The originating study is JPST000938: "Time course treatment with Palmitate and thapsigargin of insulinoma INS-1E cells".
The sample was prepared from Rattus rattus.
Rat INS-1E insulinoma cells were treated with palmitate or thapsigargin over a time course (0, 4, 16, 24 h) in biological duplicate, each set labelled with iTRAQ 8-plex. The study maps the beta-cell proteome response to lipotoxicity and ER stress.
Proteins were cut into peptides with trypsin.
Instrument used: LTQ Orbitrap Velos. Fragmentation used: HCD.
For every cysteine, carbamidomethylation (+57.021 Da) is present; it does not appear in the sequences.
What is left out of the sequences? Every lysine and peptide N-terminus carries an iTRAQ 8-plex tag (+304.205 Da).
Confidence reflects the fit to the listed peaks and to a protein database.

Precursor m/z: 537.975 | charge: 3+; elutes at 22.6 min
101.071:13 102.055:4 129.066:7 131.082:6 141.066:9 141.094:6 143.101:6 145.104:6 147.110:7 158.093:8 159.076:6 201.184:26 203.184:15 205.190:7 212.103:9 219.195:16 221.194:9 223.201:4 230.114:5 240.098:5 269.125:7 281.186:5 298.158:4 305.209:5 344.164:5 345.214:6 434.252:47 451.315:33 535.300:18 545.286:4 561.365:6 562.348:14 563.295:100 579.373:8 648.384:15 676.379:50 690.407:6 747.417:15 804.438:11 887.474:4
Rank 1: EELAGTQQK, 99%
Modifications: only the fixed ones; Calculated monoisotopic mass: 1610.9089 Da; Cleavages seen: 7 of 8; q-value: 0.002; Observed mass: 1610.903 Da; Order taken from the database: T6-Q7
Fragment annotation:
101.071  imm. Q
102.055  imm. E
129.066  int AG
131.082  int GT-CO
141.066  int GT-H2O
159.076  int GT
212.103  int TQ-H2O
230.114  int TQ
305.209  intact tag
434.252  b1
451.315  y1
535.300  a2
545.286  b2-H2O
561.365  y2-H2O
562.348  y2-NH3
563.295  b2
579.373  y2
648.384  a3
676.379  b3
690.407  y3-NH3
747.417  b4
804.438  b5
887.474  b6-H2O